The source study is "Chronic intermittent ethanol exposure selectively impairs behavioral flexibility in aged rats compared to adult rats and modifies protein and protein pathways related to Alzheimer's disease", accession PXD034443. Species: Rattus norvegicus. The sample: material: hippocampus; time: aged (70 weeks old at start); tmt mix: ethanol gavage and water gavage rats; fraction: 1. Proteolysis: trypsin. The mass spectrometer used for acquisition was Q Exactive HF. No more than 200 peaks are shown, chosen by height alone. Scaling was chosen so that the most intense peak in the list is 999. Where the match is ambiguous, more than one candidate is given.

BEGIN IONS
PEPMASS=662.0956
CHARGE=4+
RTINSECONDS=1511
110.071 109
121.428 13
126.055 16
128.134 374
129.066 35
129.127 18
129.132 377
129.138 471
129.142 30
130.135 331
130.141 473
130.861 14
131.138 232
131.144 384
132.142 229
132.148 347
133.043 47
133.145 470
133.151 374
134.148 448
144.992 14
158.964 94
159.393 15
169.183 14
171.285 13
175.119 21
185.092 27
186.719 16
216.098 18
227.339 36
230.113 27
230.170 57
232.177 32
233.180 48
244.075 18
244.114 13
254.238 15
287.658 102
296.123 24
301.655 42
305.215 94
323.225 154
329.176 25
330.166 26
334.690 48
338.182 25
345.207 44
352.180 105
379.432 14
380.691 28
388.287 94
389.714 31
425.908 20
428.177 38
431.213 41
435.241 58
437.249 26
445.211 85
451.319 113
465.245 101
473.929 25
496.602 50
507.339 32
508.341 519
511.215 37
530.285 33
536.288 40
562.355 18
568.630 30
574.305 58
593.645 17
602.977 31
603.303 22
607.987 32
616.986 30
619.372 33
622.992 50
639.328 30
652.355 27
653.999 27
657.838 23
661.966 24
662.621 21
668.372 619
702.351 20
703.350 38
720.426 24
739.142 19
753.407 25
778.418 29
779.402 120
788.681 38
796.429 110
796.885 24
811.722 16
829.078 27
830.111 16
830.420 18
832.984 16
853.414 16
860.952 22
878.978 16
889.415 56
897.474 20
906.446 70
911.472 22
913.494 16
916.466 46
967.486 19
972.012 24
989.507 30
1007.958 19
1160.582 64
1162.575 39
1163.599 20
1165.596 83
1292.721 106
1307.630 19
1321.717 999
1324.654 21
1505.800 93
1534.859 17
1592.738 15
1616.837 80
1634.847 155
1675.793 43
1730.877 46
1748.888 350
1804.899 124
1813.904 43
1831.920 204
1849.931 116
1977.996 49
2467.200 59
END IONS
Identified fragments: 451.32 is y1 +K[TMTpro], 508.34 is y2 +G, 668.37 is y3 +C[Carbamidomethyl], 334.69 is y3^2, 796.43 is y4 +Q, 897.47 is y5 +T, 1324.65 is y9, 878.98 is y10^2 +K[TMTpro], 972.01 is y12^2 +GE, 465.25 is b1 +[TMTpro]-C[Carbamidomethyl], 301.66 is b2^2 +H, 703.35 is b3 +T, 352.18 is b3^2, 380.69 is b4^2 +G, 889.42 is b5 +E, 445.21 is b5^2, 1321.72 is b6 +K[TMTpro], 1505.80 is b8 +PS, 753.41 is b8^2, 1634.85 is b9 +E, 1748.89 is b10 +N, 1849.93 is b11 +T, 1978.00 is b12 +Q, 989.51 is b12^2, 778.42 is y4-H2O, 779.40 is y4-NH3, 1307.63 is y9-NH3, 652.36 is b6-H2O^2, 1616.84 is b9-H2O, 1730.88 is b10-H2O, 1831.92 is b11-H2O, 916.47 is b11-H2O^2, 437.25 is a1, 574.31 is a2, 657.84 is prec-NH3^4, 185.09 is internal PS, 216.10 is internal NT, 230.11 is internal TQ, 428.18 is internal PSEN, 562.36 is internal EK[TMTpro], 619.37 is internal GEK[TMTpro], 720.43 is internal TGEK[TMTpro], 110.07 is immonium H, 133.04 is immonium C(cam), 305.22 is cleaved tag, 128.13 is tag reporter, 129.13 is tag reporter, 129.13 is tag reporter, 129.14 is tag reporter, 129.14 is tag reporter, 130.14 is tag reporter, 130.14 is tag reporter, 131.14 is tag reporter, 131.14 is tag reporter, 132.14 is tag reporter, 132.15 is tag reporter, 133.15 is tag reporter, 133.15 is tag reporter, 134.15 is tag reporter
Candidate peptides:
1. [TMTpro]-C[Carbamidomethyl]HTGEK[TMTpro]PSENTQC[Carbamidomethyl]GK[TMTpro] (near certain, 99%)
Modified residues: a TMTpro tag on the N-terminus, carbamidomethylation on C1, a TMTpro tag on K6, carbamidomethylation on C13 and a TMTpro tag on K15
Molecular formula: C91[13C]21H184N26[15N]6O36S2
Calculated mass: 2644.3519 Da
Explained intensity: 78%
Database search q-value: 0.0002
Residues the ladder does not order: P7-S8